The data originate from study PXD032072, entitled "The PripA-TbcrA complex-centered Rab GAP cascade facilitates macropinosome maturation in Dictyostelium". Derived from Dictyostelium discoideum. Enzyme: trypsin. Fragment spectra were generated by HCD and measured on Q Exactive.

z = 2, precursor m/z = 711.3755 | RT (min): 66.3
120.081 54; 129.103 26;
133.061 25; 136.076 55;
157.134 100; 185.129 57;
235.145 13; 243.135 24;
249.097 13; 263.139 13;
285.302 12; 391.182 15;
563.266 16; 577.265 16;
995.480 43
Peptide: AIIESFLAWEDK, probability 90%
Formula: C67H100N14O20
Monoisotopic mass: 1420.7238 Da
Mass error: +8.9 ppm
Intensity explained: 69%
Cleavages seen: 4 of 11
Protein: Glutathione S-transferase domain-containing protein (efa1G, B0G141)
Protein positions: 383-394
Observed mass: 1420.736 Da
Residues whose order the peaks leave open: A1-I2, I3-E4, S5-A8, E10-K12
Ion assignments: 157.134 [a2], 185.129 [b2], 120.081 [imm F], 995.480 [y8], 129.103 [y1-H2O], 243.135 [int IE], 577.265 [y4], 391.182 [y3]